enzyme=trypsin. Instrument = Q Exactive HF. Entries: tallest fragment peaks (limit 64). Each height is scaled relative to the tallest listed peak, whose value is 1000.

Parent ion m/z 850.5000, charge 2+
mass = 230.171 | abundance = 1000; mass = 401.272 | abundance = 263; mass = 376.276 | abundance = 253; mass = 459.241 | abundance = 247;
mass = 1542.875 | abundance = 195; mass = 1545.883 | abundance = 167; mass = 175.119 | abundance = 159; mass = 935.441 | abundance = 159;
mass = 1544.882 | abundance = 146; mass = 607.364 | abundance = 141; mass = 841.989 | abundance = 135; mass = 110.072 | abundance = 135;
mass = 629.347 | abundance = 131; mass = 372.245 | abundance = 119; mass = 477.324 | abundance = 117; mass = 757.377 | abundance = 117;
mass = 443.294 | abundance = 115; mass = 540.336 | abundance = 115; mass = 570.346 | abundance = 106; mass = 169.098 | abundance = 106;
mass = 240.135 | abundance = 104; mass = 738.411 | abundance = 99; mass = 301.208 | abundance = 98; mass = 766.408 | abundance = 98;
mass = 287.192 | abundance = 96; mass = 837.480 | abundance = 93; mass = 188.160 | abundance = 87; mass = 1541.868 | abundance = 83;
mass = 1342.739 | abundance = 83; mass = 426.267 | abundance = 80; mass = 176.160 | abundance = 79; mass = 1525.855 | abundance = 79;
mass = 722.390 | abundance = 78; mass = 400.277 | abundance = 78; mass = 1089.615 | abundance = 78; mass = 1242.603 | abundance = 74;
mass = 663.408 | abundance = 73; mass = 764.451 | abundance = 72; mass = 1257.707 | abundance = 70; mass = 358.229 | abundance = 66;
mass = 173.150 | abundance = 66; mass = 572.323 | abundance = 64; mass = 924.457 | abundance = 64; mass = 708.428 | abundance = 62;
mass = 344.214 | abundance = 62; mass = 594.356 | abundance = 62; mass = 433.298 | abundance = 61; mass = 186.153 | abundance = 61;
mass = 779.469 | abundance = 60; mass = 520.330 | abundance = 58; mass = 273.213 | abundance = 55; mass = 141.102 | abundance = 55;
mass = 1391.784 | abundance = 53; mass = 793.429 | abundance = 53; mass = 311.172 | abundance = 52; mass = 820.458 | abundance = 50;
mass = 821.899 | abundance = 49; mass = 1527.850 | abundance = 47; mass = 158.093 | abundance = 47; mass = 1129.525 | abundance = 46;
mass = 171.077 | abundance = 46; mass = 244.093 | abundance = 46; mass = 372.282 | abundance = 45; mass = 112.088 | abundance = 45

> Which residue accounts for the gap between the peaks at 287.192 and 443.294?
The step is 156.102; arginine (R) has residue mass 156.101 and matches it.

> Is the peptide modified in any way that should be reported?
Yes, the peptide is modified: a TMT 6/10/11-plex tag on the N-terminus and a TMT 6/10/11-plex tag on K11.

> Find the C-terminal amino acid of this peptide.
Lysine (K)

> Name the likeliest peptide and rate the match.
1) (tmt)-GRPAPEVTWTK(tmt), probability 99%

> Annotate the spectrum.
112.088 -> R-NH3 immonium, 230.171 -> tag ion, 287.192 -> b1, 376.276 -> y1, 426.267 -> b2-NH3, 443.294 -> b2, 477.324 -> y2, 594.356 -> b4-NH3, 663.408 -> y3, 764.451 -> y4, 820.458 -> b6-NH3, 837.480 -> b6, 841.989 -> precursor-NH3^2, 1089.615 -> y7, 1257.707 -> y9